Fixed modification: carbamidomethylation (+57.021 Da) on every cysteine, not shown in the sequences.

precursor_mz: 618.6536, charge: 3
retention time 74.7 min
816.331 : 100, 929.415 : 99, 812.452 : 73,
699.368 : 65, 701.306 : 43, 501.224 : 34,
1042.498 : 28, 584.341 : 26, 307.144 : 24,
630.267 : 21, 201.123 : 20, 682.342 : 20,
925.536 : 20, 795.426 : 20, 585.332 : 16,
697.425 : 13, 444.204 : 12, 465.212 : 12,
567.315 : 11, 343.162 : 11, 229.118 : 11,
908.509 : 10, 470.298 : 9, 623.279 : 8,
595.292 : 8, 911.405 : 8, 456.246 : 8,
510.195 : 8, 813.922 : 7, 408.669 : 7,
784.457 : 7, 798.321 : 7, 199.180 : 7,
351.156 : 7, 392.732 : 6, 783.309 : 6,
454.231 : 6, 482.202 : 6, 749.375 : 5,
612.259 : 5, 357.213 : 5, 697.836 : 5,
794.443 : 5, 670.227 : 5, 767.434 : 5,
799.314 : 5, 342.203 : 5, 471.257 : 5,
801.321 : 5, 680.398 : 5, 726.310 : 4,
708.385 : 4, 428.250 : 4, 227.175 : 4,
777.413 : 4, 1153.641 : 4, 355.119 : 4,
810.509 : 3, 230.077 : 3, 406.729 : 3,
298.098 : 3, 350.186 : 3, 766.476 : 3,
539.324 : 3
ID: DLKLDNILLDAEGHCK
Confidence in the match: almost certain, 99%
Theoretical neutral mass: 1852.9353 Da
Error: +2.0 ppm
Bonds covered: 12 of 15
Source protein: Protein kinase C epsilon type (Prkce, P16054)
Taxon: Mus musculus
Precursor neutral mass: 1852.939 Da
Peak annotations:
mz,ion
307.144,y2
444.204,y3
501.224,y4
630.267,y5
701.306,y6
351.156,y6^2
816.331,y7
408.669,y7^2
929.415,y8
465.212,y8^2
1042.498,y9
749.375,y13^2
229.118,b2
357.213,b3
470.298,b4
699.368,b6
350.186,b6^2
812.452,b7
406.729,b7^2
925.536,b8
1153.641,b10
612.259,y5-H2O
798.321,y7-H2O
911.405,y8-H2O
567.315,b5-H2O
682.342,b6-NH3
794.443,b7-H2O
795.426,b7-NH3
908.509,b8-NH3
201.123,a2
784.457,a7
199.180,int(IL-CO)
227.175,int(IL)
230.077,int(DN)
298.098,int(HC)
342.203,int(LLD)
343.162,int(LDN)
355.119,int(GHC)
456.246,int(LDNI)
471.257,int(KLDN)

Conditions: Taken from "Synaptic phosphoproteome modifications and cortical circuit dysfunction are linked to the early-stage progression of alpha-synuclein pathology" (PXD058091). Taxonomy: Mus musculus. Experimental condition: strain: C57; material: sensorimotor cortex homogenate; treatment: alpha-synuclein preformed fibrils; time: 3 months post-injection; extract: phosphopeptide enrichment (PolyMAC). Proteins were digested with trypsin. Fragmentation by HCD; spectra measured on Orbitrap Fusion Lumos.